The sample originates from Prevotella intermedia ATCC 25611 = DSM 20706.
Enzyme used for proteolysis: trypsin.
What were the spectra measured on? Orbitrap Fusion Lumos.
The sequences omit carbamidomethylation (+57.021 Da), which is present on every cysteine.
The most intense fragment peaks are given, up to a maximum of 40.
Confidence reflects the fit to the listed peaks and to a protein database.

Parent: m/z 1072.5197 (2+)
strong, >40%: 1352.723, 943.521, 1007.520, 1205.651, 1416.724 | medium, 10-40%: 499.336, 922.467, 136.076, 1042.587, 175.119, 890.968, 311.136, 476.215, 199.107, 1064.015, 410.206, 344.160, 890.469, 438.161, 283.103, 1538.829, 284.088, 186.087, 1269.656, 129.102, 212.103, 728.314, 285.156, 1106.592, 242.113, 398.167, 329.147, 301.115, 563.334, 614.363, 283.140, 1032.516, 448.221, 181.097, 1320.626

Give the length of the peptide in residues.
The peptide has 19 residues.

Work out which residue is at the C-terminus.
Arginine [R].

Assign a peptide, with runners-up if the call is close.
1. QGDPGSSVFYVSLEDKLM[Oxidation]R | 99%

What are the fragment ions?
y1 +R 175.119 | y4 +KLM[Oxidation] 563.334 | y8 1007.520 | y9 +V 1106.592 | y10 +Y 1269.656 | y11 +F 1416.724 | y16(2+) 922.467 | b2 +QG 186.087 | b3 +D 301.115 | b4 +P 398.167 | b8 728.314 | y4-64 499.336 | y5-64 614.363 | y8-64 943.521 | y9-64 1042.587 | y10-64 1205.651 | y11-64 1352.723 | y13-64 1538.829 | y16-64(2+) 890.469 | b3-18 283.103 | b3-17 284.088 | b5-17 438.161 | b13-17 1320.626 | precursor-17(2+) 1064.015 | int. PGS 242.113 | int. PGSS 329.147 | int. VFY 410.206 | immonium Y 136.076 | y16-64(2+) iso1 890.968

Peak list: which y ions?
y1, y4, y8, y9, y10, y11 and y16.

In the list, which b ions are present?
b2, b3, b4 and b8.

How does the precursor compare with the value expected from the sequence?
Error -0.3 ppm vs. calculated m/z 1072.5201.

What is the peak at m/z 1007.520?
What appears at m/z 1007.520 is y8, namely the last 8 residues (SLEDKLMR), charge 1+.